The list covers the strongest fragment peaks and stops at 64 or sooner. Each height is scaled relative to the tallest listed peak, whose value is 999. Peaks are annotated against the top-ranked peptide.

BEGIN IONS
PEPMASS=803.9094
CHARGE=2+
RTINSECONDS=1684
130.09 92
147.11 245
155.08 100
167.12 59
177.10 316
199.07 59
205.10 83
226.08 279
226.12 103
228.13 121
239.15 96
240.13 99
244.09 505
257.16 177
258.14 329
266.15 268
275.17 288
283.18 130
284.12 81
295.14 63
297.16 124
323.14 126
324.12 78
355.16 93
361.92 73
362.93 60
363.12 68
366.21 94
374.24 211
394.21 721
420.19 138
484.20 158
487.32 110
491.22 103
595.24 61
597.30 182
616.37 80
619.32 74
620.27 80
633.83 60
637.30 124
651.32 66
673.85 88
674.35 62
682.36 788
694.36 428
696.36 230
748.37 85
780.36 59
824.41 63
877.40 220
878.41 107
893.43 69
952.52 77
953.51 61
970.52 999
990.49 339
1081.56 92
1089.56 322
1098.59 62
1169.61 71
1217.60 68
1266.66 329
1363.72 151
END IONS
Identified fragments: 147.11 -> y1 +K | 275.17 -> y2 +Q | 374.24 -> y3 +V | 487.32 -> y4 +I | 616.37 -> y5 +E | 970.52 -> y8 +PQE | 1169.61 -> y10 +AQ | 1266.66 -> y11 +P | 633.83 -> y11 2+ | 1363.72 -> y12 +P | 682.36 -> y12 2+ | 244.09 -> b2 +EN | 637.30 -> b6 | 130.09 -> y1-NH3 | 257.16 -> y2-H2O | 258.14 -> y2-NH3 | 952.52 -> y8-H2O | 673.85 -> y12-NH3 2+ | 226.08 -> b2-H2O | 323.14 -> b3-H2O | 324.12 -> b3-NH3 | 420.19 -> b4-H2O | 491.22 -> b5-H2O | 620.27 -> b6-NH3 | 226.12 -> internal QP | 228.13 -> internal VQ | 266.15 -> internal PPA | 297.16 -> internal PAQ | 355.16 -> internal PQE | 394.21 -> internal PPAQ | 484.20 -> internal PQEE | 619.32 -> internal PPAQPQ
Sequences that fit:
* ENPPAQPQEEIVQK, probability 0.99
PTMs: none; Chemical formula: C69H111N19O25; Calculated monoisotopic mass: 1605.7999 Da; Error: +2.7 ppm; Explained intensity: 64%; Cleavages seen: 9 of 13; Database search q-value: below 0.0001; Protein match: Extracellular matrix protein 1 (Ecm1, F8WI14); Observed mass: 1605.804 Da

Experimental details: The sample was obtained from Mus musculus. The proteins were cleaved with trypsin. Precursors were fragmented using HCD; instrument: Q Exactive.